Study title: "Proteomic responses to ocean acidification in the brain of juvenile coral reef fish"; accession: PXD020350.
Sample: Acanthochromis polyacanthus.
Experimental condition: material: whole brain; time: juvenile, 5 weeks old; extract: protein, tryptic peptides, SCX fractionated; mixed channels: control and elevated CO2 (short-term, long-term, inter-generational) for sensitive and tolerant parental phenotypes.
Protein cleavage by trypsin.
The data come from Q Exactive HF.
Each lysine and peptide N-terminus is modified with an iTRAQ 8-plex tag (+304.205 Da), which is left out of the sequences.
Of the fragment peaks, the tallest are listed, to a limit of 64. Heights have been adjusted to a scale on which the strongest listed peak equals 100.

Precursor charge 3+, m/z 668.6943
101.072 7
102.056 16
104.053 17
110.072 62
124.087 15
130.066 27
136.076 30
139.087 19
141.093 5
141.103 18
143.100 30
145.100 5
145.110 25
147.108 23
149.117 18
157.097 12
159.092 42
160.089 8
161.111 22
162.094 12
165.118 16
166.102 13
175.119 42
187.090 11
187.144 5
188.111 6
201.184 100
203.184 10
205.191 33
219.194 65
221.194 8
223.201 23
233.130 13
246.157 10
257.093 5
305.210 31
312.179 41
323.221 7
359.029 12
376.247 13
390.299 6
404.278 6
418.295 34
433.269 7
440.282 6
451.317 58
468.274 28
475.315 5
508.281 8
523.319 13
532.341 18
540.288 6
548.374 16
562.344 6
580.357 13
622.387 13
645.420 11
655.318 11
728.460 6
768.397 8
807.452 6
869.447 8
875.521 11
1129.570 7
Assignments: {"y(1)": 175.119, "y(2)": 312.179, "y(4)": 540.288, "y(5)": 655.318, "y(6)": 768.397, "y(7)": 869.447, "y(9)": 1129.570, "b(1)": 418.295, "b(2)": 475.315, "b(3)": 532.341, "b(4)": 645.420, "b(6)": 875.521, "b(5)-H2O": 728.460, "a(1)": 390.299, "immonium E": 102.056, "immonium H": 110.072, "immonium Y": 136.076, "tag ion": 305.210}
Interpretation: LGGLTEPYTIDIDHR (prob. 99%)
Mods: only the fixed ones
Calculated mass: 2003.0631 Da
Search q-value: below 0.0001
Protein: Contactin associated protein 2b (A0A3Q1FR60)
Location: 294-308
Order not fixed by the main ion series: T5-E6, P7-Y8, I12-D13